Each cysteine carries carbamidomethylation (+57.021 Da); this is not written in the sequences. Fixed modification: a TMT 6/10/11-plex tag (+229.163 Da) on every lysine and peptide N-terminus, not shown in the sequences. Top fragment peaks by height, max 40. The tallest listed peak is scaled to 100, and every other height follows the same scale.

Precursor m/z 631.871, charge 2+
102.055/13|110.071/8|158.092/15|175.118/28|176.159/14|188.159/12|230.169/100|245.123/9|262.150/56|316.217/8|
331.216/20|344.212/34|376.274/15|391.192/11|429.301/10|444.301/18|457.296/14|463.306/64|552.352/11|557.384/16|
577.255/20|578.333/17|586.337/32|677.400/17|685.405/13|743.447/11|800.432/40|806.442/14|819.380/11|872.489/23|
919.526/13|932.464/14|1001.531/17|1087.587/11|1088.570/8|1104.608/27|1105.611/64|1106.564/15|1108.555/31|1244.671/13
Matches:
1. NLEVDSK (confident, 99%)
Modified residues: only the fixed ones
Elemental formula: C49[13C]8H97N11[15N]2O18
Cleavages seen: 6 of 6
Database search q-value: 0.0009
Protein's organism: Nematostella vectensis
Neutral mass: 1261.727 Da
Residues the ladder does not order: none
Identified fragments:
102.055/13 "immonium E"|110.071/8 "n/a"|158.092/15 "n/a"|175.118/28 "n/a"|176.159/14 "n/a"|188.159/12 "n/a"|230.169/100 "intact tag"|245.123/9 "n/a"|262.150/56 "n/a"|316.217/8 "a1"|
331.216/20 "n/a"|344.212/34 "b1"|376.274/15 "y1"|391.192/11 "n/a"|429.301/10 "a2"|444.301/18 "n/a"|457.296/14 "b2"|463.306/64 "y2"|552.352/11 "n/a"|557.384/16 "n/a"|
577.255/20 "n/a"|578.333/17 "y3"|586.337/32 "b3"|677.400/17 "y4"|685.405/13 "b4"|743.447/11 "n/a"|800.432/40 "b5"|806.442/14 "y5"|819.380/11 "n/a"|872.489/23 "n/a"|
919.526/13 "y6"|932.464/14 "n/a"|1001.531/17 "n/a"|1087.587/11 "n/a"|1088.570/8 "n/a"|1104.608/27 "n/a"|1105.611/64 "n/a"|1106.564/15 "n/a"|1108.555/31 "n/a"|1244.671/13 "n/a"

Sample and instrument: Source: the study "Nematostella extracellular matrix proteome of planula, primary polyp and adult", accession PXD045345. Sampled organism(s): Nematostella vectensis. Recorded for this sample: material: decellularized mesoglea (extracellular matrix). Proteolysis was carried out with trypsin. The instrument in this experiment was Q Exactive.